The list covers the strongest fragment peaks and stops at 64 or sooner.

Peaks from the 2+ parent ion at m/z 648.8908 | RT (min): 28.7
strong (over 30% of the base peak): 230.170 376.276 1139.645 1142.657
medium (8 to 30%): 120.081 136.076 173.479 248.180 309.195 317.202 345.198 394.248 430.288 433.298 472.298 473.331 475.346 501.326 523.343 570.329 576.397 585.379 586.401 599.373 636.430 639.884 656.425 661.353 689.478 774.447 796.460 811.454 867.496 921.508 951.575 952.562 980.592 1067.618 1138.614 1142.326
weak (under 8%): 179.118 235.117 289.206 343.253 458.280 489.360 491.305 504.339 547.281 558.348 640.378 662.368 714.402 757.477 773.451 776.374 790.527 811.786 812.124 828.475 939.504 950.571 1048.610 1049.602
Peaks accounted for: y1 +K[+229.1629] = 376.276; y2 +F = 523.343; y3 +I = 636.430; y4 +C[+57.0215] = 796.460; y5 +A = 867.496; y6 +L = 980.592; b1 +[+229.1629]-S = 317.202; b2 +L = 430.288; b3 +A = 501.326; b4 +C[+57.0215] = 661.353; b5 +I = 774.447; b6 +F = 921.508; a1 = 289.206; a3 = 473.331; prec-H2O^2+ = 639.884; prec-NH3^2+ = 640.378; immonium F = 120.081; tag ion = 230.170
Candidates:
* [+229.1629]-SLAC[+57.0215]IFK[+229.1629] - 99%
Molecular formula: C54[13C]8H103N11[15N]2O14S | Calculated monoisotopic mass: 1295.7677 Da | Precursor error: -0.5 ppm | Explained intensity: 39% | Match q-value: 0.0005 | Observed mass: 1295.767 Da | Residues the ladder does not order: none

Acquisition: The biological source of the sample is Chlamydomonas reinhardtii. Sample conditions: material: extracellular vesicles from culture medium. The digest was prepared with trypsin. Acquisition: HCD on Orbitrap Fusion.